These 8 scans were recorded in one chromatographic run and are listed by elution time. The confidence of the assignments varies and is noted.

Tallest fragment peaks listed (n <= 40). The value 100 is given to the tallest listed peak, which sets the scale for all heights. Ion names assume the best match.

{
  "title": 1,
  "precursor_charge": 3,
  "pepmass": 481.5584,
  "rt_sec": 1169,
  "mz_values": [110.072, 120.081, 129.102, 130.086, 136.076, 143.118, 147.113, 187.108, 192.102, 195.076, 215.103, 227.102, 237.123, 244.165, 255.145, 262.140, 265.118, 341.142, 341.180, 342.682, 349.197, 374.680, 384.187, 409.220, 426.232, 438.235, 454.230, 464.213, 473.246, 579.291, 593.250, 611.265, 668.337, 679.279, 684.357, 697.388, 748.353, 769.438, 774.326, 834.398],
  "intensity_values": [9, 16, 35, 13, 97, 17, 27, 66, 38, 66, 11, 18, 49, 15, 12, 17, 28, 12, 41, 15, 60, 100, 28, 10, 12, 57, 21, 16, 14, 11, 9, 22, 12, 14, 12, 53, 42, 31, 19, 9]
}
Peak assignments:
110.072  imm. H
129.102  y1-H2O
130.086  y1-NH3
136.076  imm. Y
147.113  y1
262.140  y2
409.220  b4
464.213  y4-H2O
579.291  b6-H2O
593.250  y5-H2O
611.265  y5
668.337  b7
774.326  y6
Putative peptide: THGISTAYEGYDK isolated at M+1 [0.90]
Explained intensity: 26%
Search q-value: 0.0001
Order taken from the database: T1-I4, S5-A7, E9-Y11

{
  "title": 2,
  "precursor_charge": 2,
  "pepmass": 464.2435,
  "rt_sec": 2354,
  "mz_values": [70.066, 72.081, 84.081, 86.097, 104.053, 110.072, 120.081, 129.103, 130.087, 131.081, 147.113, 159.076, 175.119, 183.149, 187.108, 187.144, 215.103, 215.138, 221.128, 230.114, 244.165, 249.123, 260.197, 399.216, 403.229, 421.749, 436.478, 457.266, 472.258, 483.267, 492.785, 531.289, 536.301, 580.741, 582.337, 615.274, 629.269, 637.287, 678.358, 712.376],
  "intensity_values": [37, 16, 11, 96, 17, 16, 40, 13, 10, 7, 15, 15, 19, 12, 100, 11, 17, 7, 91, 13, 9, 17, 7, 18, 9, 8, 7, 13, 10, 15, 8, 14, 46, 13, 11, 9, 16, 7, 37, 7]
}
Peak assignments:
86.097  imm. L/I
120.081  imm. F
175.119  y1
221.128  a2
249.123  b2
403.229  y3
531.289  y4
678.358  y5
Putative peptide: TFFQLDR isolated at M+1 [0.70]

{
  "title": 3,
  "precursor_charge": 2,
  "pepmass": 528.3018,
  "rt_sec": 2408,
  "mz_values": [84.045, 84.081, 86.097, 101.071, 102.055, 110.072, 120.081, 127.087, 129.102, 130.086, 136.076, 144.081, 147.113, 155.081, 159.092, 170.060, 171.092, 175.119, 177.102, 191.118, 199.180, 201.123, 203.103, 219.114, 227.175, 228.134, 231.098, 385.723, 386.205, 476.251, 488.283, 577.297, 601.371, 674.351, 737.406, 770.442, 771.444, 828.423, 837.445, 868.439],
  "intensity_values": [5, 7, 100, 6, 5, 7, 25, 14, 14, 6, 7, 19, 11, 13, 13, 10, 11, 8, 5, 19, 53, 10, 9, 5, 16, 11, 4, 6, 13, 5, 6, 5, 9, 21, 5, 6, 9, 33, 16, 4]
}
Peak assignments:
84.045  imm. E-H2O
84.081  imm. K-NH3
86.097  imm. L/I
102.055  imm. E
120.081  imm. F
127.087  internal GP-CO
129.102  y1-H2O
130.086  y1-NH3
147.113  y1
155.081  internal GP
199.180  a2
227.175  b2
386.205  y7²⁺
577.297  y5
674.351  y6
828.423  y8
Putative peptide: LLGPPPFGEK isolated at M+1 [0.99]
Explained intensity: 62%
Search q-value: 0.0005
Order taken from the database: P6-E9

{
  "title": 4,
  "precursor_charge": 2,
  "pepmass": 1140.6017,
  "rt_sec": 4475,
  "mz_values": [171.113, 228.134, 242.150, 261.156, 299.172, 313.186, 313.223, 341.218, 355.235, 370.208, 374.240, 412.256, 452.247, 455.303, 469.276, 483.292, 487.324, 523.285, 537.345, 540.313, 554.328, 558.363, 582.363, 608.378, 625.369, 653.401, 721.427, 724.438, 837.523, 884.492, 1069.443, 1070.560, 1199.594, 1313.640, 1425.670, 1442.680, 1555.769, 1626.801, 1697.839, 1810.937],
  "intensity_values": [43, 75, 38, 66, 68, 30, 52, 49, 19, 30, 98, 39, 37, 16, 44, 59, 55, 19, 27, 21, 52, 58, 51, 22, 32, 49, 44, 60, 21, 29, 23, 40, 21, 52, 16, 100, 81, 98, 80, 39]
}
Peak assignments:
171.113  b2
228.134  b3
242.150  internal LQ
261.156  y2
299.172  internal GLQ
313.186  internal QLA
313.223  a4
341.218  b4
355.235  internal LQL
374.240  y3
412.256  internal GLQL
452.247  b5-NH3
469.276  b5
487.324  y4
558.363  y5
582.363  b6
653.401  b7
721.427  y6
724.438  b8
837.523  b9
884.492  y7
1070.560  y9
1199.594  y10
1313.640  y11
1425.670  y12-NH3
1442.680  y12
1555.769  y13
1626.801  y14
1697.839  y15
1810.937  y16
Putative peptide: AVGLQLAAIENEGEYYAILNK isolated at M+1 [0.99]
Explained intensity: 84%
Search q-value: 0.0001
Order taken from the database: A1-V2, G13-E14, N20-K21

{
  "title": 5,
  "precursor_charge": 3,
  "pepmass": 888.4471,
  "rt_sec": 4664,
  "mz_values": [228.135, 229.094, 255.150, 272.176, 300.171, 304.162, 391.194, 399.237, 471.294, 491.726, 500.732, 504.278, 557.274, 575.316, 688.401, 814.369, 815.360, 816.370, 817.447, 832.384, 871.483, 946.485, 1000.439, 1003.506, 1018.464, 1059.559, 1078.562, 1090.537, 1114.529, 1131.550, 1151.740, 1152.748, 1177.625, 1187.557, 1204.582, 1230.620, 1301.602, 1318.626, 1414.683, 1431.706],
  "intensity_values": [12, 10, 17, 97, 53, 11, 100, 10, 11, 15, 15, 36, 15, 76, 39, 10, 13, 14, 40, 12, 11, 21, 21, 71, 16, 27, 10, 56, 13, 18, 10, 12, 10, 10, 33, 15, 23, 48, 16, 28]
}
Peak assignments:
228.135  internal LN
229.094  internal NN
272.176  a2
300.171  b2
304.162  y2
391.194  y3
399.237  b3
504.278  y4
575.316  y5
688.401  y6
816.370  b7
817.447  y7
946.485  y8
1003.506  y9
1018.464  b9
1090.537  y10
1114.529  b10-NH3
1131.550  b10
1187.557  y11-NH3
1204.582  y11
1230.620  b11
1301.602  y12-NH3
1318.626  y12
1414.683  y13-NH3
1431.706  y13
Putative peptide: WIVGDNMTTLVLNNSGEEIAISER isolated at M+2 [0.99]
Explained intensity: 81%
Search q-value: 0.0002
Order taken from the database: W1-I2, G4-M7, E23-R24

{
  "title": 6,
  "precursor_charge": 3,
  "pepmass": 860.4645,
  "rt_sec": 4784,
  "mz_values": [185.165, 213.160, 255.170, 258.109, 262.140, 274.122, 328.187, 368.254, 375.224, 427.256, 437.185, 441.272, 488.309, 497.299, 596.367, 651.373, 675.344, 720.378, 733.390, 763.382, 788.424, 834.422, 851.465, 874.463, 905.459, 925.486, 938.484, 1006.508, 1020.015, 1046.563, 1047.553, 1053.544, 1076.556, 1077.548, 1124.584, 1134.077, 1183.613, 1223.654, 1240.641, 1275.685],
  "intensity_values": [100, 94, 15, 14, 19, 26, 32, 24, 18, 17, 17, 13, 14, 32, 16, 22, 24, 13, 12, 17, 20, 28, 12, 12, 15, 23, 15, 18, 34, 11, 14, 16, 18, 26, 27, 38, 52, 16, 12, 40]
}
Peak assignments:
185.165  a2
213.160  b2
262.140  y2
328.187  internal LVD
375.224  y3
427.256  b4
441.272  internal LVDL
488.309  y4
651.373  y5
938.484  y16²⁺
1020.015  y17²⁺
1076.556  y18²⁺
1134.077  y19²⁺
1183.613  y20²⁺
1275.685  y11
Putative peptide: VLVDLYEEVDKPEDALVYIIDK isolated at M+1 [0.90]
Explained intensity: 53%
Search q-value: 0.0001
Order taken from the database: V1-L2, E7-K11, P12-V17, D21-K22

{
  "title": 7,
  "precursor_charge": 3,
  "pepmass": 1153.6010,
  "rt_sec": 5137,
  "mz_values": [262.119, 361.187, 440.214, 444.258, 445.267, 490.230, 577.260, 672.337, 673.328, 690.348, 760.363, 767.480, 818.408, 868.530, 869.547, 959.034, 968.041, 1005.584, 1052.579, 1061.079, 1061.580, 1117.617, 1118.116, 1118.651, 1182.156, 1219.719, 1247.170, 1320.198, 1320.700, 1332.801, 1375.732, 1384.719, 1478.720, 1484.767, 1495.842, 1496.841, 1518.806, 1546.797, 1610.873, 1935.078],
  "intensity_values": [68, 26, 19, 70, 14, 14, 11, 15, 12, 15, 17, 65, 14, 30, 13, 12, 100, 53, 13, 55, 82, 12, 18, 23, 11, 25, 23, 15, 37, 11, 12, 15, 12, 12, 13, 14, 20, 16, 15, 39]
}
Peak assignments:
262.119  b2
361.187  b3
440.214  internal PQVD
444.258  y4
490.230  b4
577.260  b5
672.337  b6-H2O
673.328  b6-NH3
690.348  b6
767.480  y7
818.408  b7
868.530  y8
959.034  y17-H2O²⁺
968.041  y17²⁺
1005.584  y9
1052.579  y18-NH3²⁺
1061.079  y18²⁺
1061.580  y18²⁺+i
1117.617  y19²⁺
1118.116  y19²⁺+i
1182.156  y20²⁺
1219.719  y11
1320.198  y22²⁺
1320.700  y22²⁺+i
1332.801  y12
1375.732  y23-NH3²⁺
1495.842  y13
1496.841  y13+i
1546.797  b26-H2O²⁺
1610.873  y14
1935.078  y17
Putative peptide: FNVESLQFEEIWPQVDYLTIHTPLIPATR isolated at M+2 [0.95] / FNVESLQ[Deamidated]FEEIWPQVDYLTIHTPLIPATR isolated at M+1 [0.05]
Explained intensity: 86%
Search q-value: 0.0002
Order taken from the database: F1-N2, F8-E9, P13-V15, T19-I20, P23-I25, P26-R29

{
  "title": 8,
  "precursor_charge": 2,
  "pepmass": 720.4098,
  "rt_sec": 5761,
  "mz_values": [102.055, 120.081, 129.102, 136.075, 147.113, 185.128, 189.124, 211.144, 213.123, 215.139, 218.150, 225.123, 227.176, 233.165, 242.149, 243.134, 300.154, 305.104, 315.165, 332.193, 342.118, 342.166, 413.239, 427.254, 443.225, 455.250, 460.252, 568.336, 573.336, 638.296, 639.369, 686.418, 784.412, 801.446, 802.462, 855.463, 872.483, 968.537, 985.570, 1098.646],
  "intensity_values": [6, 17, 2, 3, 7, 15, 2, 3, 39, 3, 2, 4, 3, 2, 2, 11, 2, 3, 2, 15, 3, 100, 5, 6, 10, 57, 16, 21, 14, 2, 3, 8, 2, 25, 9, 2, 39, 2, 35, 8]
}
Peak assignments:
102.055  imm. E
129.102  y1-H2O
147.113  y1
185.128  a2
213.123  b2
215.139  internal IE-CO
218.150  y2
225.123  internal IE-H2O
227.176  internal IL
242.149  internal IQ
243.134  internal IE
300.154  internal LAD
315.165  y3-NH3
332.193  y3
342.166  b3
413.239  internal ILAD
427.254  a4
443.225  y4-NH3
455.250  b4
460.252  y4
568.336  b5
573.336  y5
639.369  b6
686.418  y6
801.446  y7
855.463  y8-NH3
872.483  y8
968.537  y9-NH3
985.570  y9
1098.646  y10
Putative peptide: [Formyl]-AIEILADIIQNAK [0.90]
Explained intensity: 91%
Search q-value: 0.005
Order taken from the database: A1-I2

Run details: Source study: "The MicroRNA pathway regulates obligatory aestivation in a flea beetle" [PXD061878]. Sample species: Psylliodes chrysocephalus. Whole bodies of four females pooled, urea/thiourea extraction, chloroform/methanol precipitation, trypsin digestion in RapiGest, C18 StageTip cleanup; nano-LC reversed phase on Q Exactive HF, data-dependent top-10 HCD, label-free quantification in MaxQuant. Sample conditions: material: whole body, adult females (pool of 4). enzyme=trypsin. Note that fragmentation was by HCD.